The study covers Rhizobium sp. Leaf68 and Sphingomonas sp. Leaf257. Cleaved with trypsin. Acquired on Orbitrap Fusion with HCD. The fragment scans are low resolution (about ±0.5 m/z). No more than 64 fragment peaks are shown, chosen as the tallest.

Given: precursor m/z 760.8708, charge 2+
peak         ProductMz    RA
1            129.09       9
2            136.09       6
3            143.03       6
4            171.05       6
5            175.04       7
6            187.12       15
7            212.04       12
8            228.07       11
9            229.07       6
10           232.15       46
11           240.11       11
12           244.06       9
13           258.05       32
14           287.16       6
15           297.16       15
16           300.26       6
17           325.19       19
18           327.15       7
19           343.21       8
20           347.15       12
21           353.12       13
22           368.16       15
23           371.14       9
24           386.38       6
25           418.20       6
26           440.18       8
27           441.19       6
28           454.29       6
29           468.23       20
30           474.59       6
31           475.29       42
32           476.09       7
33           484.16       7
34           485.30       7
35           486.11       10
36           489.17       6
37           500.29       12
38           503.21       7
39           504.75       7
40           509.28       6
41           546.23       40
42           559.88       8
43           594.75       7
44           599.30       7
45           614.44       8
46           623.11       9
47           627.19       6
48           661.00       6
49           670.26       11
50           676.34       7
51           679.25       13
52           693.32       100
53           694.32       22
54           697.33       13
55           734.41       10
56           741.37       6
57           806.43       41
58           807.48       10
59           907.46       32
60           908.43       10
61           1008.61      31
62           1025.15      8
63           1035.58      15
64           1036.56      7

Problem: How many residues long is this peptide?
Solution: It contains 15 residues.

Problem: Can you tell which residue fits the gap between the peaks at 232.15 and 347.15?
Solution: The match is aspartate (D): gap 115.00, residue mass 115.03.

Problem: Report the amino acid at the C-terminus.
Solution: R = arginine.

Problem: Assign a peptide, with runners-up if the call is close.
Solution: EGALDQTIFAGADGR (confidence 99%)

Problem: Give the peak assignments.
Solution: y1 = 175.04, y2 = 232.15, y3 = 347.15, y4 = 418.20, y5 = 475.29, y6 = 546.23, y7 = 693.32, y8 = 806.43, y9 = 907.46, y9++ = 454.29, y10 = 1035.58, b2 = 187.12, b3 = 258.05, b4 = 371.14, b5 = 486.11, y7-NH3 = 676.34, y10-H2O++ = 509.28, b3-H2O = 240.11, b4-H2O = 353.12, b5-H2O = 468.23, b7-H2O = 697.33, a4 = 343.21, y5 iso1 = 476.09, y7 iso1 = 694.32, y8 iso1 = 807.48, y9 iso1 = 908.43, y10 iso1 = 1036.56

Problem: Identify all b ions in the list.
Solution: b2, b3, b4 and b5.

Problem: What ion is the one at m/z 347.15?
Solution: The peak at m/z 347.15 is y3: the last 3 residues (DGR), charge 1+.